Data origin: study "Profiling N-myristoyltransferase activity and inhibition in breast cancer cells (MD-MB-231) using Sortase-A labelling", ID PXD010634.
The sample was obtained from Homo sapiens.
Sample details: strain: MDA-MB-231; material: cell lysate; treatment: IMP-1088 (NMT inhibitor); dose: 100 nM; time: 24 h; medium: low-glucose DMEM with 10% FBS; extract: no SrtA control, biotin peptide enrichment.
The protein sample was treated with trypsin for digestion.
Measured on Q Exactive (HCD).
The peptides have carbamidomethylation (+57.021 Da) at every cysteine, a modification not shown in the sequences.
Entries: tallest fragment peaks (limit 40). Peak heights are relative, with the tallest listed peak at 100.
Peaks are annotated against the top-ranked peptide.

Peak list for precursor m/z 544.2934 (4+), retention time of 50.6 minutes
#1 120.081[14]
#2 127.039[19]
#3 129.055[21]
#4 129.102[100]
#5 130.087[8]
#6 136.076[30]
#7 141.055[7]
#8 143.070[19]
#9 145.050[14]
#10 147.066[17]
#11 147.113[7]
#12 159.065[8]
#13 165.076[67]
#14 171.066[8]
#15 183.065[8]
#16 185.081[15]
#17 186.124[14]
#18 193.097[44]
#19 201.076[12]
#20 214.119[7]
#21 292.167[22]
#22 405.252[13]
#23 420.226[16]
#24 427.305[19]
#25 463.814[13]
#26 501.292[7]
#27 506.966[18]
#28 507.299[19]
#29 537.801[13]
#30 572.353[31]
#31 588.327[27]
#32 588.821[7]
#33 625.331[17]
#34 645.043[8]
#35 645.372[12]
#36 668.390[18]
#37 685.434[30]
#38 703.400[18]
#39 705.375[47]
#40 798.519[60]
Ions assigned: y1 = 147.11 | y3 = 420.23 | y15^3 = 625.33 | y1-18 = 129.10 | y1-17 = 130.09 | imm(F) = 120.08 | imm(Y) = 136.08
Ranked matches:
* KTAPYKNVNVQNFHISWK (confidence 60%)